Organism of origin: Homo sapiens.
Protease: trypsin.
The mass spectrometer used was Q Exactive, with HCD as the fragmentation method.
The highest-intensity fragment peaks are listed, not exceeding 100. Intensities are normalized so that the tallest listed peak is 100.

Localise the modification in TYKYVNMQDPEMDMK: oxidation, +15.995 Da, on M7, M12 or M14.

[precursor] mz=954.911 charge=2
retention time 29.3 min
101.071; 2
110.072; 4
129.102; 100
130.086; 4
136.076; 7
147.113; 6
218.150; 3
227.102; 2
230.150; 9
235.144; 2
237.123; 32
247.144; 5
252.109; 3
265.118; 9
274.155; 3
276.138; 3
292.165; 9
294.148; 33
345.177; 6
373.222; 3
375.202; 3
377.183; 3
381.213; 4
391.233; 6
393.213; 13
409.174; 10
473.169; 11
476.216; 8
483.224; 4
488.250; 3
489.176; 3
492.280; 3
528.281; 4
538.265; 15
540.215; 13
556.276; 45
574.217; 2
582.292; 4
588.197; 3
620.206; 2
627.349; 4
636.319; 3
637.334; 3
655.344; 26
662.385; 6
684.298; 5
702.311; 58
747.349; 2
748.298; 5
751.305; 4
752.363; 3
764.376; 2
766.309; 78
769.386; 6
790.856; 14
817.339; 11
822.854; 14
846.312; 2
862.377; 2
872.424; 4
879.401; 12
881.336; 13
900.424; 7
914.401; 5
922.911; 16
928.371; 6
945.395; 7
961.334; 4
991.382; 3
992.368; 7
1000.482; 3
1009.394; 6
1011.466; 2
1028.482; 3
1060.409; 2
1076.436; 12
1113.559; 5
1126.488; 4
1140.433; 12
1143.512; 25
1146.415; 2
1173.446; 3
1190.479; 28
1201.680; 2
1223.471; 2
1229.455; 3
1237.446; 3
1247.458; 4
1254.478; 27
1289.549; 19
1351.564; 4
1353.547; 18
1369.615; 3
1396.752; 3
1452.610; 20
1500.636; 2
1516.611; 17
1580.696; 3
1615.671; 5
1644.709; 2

The site of modification is M14; the peptide is TYKYVNMQDPEMDM[Oxidation]K. The fragment evidence, y2 at 294.148, y3 at 409.174 and b13 at 1615.671, agrees with M14 but not with M12. Putting the modification on M14 matches y2 at 294.148, y6 at 766.309 and b9 at 1143.512; putting it on M7 does not.

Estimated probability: 0.99
Fragment annotation: imm Q (101.07) | y1-H2O (129.10) | y1-NH3 (130.09) | imm Y (136.08) | y1 (147.11) | PE internal (227.10) | y2-CH4SO (230.15) | a2 (237.12) | b2 (265.12) | y2-H2O (276.14) | YK internal (292.17) | y2 (294.15) | y3-CH4SO (345.18) | b3-H2O (375.20) | YVN internal (377.18) | KYV internal (391.23) | b3 (393.21) | y3 (409.17) | DPEM internal (473.17) | y4-CH4SO (476.22) | NMQD internal (489.18) | a4 (528.28) | b4-H2O (538.27) | y4 (540.22) | b4 (556.28) | PEMDM[Oxidation] internal (620.21) | a5 (627.35) | b5-H2O (637.33) | b5 (655.34) | y6-CH4SO (702.31) | y6-H2O (748.30) | b6-NH3 (752.36) | y6 (766.31) | b6 (769.39) | y13-CH4SO++ (790.86) | y7-CH4SO (817.34) | y13++ (822.85) | y7 (881.34) | b7 (900.42) | prec-CH4SO++ (922.91) | y8-CH4SO (945.40) | y8-H2O (991.38) | y8-NH3 (992.37) | y8 (1009.39) | b8-NH3 (1011.47) | b8 (1028.48) | y9-CH4SO (1076.44) | b9-NH3 (1126.49) | y9 (1140.43) | b9 (1143.51) | y10-CH4SO (1190.48) | y10-NH3 (1237.45) | y10 (1254.48) | y11-CH4SO (1289.55) | y11 (1353.55) | b11 (1369.62) | y12-CH4SO (1452.61) | b12 (1500.64) | y12 (1516.61) | y13-CH4SO (1580.70) | b13 (1615.67) | y13 (1644.71)